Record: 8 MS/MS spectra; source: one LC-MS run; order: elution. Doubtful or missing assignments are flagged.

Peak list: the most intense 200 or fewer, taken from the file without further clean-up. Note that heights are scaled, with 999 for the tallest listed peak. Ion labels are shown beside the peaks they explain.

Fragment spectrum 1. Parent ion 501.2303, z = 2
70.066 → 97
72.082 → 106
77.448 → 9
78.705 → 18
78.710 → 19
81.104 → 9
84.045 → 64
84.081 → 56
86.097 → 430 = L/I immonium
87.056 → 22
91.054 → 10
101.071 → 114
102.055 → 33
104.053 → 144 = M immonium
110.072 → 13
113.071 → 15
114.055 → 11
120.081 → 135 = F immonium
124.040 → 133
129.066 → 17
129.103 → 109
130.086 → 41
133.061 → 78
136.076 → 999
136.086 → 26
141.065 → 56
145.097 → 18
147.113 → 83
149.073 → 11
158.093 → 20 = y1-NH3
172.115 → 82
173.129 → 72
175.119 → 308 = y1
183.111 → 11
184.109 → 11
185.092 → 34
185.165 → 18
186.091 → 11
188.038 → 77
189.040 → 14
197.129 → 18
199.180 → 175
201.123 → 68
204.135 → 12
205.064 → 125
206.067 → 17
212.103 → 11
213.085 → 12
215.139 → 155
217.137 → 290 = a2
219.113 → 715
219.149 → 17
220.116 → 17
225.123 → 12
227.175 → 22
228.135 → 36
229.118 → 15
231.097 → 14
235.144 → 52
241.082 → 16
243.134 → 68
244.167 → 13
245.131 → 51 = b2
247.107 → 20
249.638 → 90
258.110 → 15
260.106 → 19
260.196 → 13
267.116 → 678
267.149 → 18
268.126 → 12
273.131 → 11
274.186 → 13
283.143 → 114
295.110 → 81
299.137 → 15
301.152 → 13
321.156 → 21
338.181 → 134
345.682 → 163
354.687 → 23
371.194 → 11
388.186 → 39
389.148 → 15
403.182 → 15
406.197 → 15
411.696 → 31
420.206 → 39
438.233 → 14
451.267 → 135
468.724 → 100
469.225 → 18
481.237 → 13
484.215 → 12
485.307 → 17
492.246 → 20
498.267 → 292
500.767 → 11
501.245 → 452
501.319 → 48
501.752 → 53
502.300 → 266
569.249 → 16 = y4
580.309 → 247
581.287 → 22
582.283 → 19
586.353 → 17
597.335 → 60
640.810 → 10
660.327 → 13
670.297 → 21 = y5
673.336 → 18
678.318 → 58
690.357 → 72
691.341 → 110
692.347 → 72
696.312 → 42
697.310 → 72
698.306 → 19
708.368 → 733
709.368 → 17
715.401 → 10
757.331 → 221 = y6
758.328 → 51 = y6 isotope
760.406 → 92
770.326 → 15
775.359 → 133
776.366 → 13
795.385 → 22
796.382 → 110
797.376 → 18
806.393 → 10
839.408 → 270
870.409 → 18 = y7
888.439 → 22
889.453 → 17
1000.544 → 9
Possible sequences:
1) MISTSC(cam)FR - medium, 65%

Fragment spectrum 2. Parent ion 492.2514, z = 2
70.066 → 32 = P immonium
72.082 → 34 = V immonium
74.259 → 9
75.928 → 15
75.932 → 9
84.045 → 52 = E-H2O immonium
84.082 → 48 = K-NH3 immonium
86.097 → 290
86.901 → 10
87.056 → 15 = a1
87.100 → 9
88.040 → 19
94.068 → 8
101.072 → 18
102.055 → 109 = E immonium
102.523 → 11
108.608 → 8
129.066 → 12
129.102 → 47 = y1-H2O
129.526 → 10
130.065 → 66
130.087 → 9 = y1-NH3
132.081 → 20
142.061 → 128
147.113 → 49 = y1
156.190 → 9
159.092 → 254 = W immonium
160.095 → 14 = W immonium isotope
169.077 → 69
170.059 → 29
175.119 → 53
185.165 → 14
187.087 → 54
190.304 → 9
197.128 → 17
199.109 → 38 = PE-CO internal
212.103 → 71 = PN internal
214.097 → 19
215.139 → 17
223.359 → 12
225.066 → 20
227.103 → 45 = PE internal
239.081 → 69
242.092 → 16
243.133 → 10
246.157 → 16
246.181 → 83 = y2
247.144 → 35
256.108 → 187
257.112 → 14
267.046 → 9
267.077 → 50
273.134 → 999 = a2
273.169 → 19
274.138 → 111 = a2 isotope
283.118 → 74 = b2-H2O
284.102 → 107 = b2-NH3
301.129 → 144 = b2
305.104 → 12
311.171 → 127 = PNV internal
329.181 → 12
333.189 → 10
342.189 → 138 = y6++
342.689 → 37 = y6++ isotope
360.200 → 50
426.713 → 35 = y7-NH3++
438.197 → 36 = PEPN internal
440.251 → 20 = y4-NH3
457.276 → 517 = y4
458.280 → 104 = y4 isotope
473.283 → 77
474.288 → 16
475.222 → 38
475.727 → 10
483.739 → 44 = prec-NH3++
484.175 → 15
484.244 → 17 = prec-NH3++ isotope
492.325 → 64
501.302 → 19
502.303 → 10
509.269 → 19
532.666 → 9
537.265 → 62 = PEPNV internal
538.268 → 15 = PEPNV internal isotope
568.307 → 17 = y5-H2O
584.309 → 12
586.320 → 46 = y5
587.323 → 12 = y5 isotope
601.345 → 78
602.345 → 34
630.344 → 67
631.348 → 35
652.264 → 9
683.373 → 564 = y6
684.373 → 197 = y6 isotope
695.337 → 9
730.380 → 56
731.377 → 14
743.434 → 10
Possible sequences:
1) NWPEPNVK - fairly high, 85%
Modifications: none
Taxon: Psylliodes chrysocephalus
Another precursor seems to contribute: KATSIEIEQLNAR/3 at m/z 491.61, with y1 175.119, y2 246.157, y3 360.200, y4 473.283, b5 501.302, y5 601.345, b6 630.344, y6 730.380, b7 743.434

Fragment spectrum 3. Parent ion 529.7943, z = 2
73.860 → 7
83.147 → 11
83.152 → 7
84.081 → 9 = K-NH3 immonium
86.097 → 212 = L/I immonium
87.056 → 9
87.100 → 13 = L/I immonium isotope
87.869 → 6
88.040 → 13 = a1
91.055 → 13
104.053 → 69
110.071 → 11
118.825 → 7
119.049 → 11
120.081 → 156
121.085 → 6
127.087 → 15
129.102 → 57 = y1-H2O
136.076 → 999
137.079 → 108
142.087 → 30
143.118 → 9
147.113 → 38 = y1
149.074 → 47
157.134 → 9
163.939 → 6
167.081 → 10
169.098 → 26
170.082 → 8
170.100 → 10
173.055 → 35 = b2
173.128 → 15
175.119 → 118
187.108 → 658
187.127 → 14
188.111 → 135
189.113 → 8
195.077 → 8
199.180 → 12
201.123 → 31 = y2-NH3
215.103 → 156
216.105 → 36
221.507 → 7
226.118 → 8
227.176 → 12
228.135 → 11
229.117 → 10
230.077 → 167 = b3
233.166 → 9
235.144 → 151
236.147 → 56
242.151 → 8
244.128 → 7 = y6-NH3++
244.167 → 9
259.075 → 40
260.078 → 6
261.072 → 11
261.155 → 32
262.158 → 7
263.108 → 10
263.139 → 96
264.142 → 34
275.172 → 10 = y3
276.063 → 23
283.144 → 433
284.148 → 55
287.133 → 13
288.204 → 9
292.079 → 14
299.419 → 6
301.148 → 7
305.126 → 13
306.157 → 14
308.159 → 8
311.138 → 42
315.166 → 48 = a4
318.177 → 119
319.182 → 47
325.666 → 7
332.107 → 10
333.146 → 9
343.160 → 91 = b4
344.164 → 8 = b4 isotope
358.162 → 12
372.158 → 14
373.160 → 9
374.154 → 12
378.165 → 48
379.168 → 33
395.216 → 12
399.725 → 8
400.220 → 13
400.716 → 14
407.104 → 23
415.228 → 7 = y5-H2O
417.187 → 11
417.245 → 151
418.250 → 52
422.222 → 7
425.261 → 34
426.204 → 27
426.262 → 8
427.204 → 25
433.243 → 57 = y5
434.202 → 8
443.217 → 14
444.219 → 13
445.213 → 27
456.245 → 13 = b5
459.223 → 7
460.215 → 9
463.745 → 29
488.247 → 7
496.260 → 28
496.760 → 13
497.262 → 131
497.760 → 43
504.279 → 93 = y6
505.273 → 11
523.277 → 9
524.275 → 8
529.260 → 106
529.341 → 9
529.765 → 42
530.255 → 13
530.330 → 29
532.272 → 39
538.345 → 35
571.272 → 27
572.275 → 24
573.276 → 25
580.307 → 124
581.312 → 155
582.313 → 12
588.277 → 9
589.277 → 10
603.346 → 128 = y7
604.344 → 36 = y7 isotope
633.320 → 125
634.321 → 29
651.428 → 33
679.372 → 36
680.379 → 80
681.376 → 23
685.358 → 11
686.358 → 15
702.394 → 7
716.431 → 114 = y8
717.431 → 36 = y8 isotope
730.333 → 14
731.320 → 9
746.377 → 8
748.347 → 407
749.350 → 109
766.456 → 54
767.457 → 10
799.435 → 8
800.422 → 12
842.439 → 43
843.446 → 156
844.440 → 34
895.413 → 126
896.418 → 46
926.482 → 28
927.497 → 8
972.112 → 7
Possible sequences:
1) DGGLLVAGTGAK - fairly high, 95%
Modifications: none
Taxon: Psylliodes chrysocephalus
Another precursor seems to contribute: YFDTDLER/2 at m/z 529.74, with y1 175.119, b2 311.138, y3 417.245, y4 532.272, y5 633.320, y6 748.347, y7 895.413

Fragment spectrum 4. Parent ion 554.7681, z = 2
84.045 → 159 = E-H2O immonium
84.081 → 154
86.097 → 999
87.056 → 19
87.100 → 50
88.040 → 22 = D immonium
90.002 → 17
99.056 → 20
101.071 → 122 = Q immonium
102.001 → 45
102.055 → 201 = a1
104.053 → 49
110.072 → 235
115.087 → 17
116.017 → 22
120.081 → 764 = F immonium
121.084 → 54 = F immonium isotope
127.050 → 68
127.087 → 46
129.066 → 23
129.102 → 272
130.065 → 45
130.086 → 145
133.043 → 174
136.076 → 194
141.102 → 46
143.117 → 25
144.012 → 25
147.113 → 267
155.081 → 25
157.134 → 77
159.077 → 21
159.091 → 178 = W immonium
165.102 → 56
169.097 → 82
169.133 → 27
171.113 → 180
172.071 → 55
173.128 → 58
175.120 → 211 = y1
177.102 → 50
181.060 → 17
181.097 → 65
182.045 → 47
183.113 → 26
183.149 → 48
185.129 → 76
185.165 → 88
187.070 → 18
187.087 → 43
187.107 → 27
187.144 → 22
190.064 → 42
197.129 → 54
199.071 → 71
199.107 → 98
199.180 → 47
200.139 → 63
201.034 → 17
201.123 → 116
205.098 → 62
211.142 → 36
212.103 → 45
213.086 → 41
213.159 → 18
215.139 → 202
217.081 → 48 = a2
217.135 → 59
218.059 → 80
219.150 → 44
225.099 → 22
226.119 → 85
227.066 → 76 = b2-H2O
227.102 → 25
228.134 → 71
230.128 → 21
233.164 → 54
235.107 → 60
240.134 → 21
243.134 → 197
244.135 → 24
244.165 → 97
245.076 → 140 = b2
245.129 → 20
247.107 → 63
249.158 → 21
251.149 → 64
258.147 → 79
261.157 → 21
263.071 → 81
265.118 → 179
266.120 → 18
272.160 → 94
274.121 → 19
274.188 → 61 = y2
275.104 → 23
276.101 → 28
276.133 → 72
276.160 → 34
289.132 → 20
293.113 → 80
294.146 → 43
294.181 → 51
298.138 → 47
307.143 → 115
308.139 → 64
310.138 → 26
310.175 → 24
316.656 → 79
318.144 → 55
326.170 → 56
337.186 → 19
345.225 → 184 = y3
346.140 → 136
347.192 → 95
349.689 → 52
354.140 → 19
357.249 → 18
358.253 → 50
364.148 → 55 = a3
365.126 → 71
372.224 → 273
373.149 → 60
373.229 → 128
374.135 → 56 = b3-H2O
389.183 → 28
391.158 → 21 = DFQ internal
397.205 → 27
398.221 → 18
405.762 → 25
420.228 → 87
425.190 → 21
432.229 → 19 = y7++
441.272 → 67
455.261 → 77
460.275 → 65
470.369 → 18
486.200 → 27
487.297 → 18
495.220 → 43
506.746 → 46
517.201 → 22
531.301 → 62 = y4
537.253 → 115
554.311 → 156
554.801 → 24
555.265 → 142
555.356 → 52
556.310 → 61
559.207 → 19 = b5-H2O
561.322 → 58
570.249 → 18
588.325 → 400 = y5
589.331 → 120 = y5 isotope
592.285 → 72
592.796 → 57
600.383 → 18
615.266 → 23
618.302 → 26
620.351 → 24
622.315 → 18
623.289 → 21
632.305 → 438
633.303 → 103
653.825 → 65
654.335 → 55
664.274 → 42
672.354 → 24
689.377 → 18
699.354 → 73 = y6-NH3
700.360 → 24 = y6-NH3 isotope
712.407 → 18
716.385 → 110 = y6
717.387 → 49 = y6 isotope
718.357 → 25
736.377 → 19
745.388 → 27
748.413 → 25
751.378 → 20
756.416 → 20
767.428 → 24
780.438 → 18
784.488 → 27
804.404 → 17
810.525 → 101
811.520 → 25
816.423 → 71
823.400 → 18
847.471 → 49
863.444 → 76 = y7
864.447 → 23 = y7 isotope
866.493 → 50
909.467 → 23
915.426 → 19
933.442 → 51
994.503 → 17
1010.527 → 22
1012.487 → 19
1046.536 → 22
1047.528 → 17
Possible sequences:
1) EDFQGWAVR via the M+1 peak - fairly high, 85%
Modifications: none
Another precursor seems to contribute: C(cam)GFLHLEDQTLAEK/3 at m/z 554.27, with y1 147.113, b2 218.059, y3 347.192, b3 365.126, y4 460.275, y5 561.322, y7 804.404, y9 1046.536

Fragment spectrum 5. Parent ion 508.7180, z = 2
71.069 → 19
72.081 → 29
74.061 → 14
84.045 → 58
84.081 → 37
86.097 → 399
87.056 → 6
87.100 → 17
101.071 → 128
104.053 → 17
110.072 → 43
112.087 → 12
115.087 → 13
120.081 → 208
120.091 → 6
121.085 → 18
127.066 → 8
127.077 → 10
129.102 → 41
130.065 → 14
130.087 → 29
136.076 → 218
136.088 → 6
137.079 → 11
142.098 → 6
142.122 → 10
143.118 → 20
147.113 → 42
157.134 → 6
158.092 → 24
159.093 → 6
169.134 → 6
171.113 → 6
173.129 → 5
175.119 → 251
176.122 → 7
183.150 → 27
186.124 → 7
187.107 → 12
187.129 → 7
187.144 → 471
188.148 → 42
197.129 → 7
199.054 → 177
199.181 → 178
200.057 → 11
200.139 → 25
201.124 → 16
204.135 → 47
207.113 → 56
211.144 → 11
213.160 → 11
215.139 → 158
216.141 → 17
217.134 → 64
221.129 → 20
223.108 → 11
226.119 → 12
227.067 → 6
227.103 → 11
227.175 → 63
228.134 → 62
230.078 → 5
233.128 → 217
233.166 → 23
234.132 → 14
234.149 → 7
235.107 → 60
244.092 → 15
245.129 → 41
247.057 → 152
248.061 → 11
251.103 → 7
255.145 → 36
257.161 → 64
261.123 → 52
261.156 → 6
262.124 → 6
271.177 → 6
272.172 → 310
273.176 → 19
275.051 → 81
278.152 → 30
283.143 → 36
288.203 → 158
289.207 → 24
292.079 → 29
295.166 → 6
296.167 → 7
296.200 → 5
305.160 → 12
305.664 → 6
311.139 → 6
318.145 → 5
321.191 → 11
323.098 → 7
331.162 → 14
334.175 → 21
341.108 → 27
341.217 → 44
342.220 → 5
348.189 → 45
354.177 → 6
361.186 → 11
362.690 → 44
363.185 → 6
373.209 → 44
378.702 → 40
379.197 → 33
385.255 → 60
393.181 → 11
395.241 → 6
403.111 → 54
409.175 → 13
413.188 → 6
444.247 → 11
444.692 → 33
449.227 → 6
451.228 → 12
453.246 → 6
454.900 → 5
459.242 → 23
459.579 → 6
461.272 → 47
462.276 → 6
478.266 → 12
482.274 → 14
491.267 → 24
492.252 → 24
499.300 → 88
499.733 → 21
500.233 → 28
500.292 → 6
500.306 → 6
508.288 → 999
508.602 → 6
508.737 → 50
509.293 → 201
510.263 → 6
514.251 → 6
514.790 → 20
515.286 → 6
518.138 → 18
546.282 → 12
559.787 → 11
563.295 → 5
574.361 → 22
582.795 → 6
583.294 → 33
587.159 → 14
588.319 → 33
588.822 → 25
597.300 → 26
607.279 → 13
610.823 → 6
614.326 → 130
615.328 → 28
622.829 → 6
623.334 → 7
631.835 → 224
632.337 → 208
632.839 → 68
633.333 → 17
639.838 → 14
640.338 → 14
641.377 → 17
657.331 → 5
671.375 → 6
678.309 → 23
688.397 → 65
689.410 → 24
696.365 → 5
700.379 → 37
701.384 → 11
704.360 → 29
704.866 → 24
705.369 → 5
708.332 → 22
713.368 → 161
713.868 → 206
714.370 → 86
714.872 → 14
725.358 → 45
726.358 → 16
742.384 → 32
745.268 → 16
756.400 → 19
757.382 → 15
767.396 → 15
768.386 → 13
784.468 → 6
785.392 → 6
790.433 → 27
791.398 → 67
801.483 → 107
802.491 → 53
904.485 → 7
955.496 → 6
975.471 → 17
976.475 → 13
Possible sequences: unknown

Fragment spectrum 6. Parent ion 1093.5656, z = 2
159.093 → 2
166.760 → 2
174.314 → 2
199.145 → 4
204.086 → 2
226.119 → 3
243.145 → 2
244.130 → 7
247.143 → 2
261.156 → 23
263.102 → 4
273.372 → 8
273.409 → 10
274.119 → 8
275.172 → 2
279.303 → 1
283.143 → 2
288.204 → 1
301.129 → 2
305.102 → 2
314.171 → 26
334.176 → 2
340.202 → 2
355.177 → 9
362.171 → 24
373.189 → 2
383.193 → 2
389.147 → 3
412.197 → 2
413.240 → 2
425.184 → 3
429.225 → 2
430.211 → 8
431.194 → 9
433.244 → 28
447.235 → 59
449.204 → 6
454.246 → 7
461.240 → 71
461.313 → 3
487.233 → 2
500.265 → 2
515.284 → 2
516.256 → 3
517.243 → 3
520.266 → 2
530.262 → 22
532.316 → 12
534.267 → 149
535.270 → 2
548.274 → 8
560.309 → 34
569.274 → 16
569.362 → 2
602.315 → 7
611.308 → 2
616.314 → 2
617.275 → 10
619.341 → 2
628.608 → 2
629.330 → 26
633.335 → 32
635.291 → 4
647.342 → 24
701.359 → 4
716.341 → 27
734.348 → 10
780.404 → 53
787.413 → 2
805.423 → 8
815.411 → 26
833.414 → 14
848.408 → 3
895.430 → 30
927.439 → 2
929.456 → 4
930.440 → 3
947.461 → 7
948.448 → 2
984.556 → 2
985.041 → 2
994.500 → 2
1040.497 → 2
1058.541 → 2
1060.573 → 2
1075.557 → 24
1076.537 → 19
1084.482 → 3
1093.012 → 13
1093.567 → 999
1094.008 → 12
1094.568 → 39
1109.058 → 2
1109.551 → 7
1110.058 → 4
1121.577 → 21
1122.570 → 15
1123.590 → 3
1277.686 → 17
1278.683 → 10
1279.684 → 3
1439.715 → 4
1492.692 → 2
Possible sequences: unknown

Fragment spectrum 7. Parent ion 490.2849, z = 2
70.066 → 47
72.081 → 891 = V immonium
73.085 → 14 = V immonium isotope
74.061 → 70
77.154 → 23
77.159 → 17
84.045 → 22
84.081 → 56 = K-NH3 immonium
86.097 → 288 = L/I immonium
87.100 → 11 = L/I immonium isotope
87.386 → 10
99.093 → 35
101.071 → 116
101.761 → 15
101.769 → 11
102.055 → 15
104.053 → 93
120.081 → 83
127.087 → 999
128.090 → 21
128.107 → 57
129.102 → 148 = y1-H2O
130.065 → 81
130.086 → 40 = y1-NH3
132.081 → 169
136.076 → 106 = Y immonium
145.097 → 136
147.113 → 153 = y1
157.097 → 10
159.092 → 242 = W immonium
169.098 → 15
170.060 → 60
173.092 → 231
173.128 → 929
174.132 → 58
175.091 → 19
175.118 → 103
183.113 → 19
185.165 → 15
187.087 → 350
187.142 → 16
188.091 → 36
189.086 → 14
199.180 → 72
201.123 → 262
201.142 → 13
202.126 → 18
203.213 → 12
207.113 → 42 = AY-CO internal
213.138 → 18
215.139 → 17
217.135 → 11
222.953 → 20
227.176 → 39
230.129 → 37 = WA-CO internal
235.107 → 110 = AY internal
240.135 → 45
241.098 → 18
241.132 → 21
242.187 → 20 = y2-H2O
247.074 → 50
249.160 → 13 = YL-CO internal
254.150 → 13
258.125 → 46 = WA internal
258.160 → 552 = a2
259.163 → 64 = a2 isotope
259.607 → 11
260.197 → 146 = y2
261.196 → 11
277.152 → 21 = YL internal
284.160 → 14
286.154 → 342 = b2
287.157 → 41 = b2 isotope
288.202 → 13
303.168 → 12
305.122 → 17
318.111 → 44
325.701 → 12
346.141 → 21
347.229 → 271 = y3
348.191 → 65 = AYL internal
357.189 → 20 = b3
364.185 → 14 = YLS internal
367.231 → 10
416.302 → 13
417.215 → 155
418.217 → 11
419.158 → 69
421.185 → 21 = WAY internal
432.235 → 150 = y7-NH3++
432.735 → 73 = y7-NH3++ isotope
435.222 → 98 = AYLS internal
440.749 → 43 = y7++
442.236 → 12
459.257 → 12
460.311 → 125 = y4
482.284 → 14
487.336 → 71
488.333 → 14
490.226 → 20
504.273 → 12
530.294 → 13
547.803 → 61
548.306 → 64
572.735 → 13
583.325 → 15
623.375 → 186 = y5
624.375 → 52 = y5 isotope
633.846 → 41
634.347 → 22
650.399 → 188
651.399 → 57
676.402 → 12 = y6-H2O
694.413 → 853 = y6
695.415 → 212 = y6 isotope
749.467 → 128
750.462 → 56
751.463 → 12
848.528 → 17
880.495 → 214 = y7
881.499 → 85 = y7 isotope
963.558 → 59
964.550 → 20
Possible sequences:
1) VWAYLSLK - high, 99%
Modifications: none
Taxon: Psylliodes chrysocephalus
Another precursor seems to contribute: TVTAMDVVYALKR/3 at m/z 489.61, with y1 175.118, b2 201.123, y4 487.336, y5 650.399, y6 749.467, y8 963.558

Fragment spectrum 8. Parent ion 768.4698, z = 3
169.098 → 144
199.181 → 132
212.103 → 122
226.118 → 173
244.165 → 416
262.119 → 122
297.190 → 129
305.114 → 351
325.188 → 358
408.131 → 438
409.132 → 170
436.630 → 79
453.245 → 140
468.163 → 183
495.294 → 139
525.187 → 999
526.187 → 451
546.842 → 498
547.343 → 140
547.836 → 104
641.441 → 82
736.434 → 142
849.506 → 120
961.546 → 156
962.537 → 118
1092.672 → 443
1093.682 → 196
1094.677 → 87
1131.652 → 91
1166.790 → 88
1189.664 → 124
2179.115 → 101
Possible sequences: no confident match

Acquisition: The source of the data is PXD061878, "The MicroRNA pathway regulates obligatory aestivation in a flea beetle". The biological material was derived from Psylliodes chrysocephalus. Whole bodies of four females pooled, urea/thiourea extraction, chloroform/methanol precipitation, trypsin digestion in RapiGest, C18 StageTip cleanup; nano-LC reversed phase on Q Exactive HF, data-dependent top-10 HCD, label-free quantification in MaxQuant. Recorded for this sample: material: whole body, adult females (pool of 4). Digestion was done with trypsin. Ion dissociation was performed by HCD.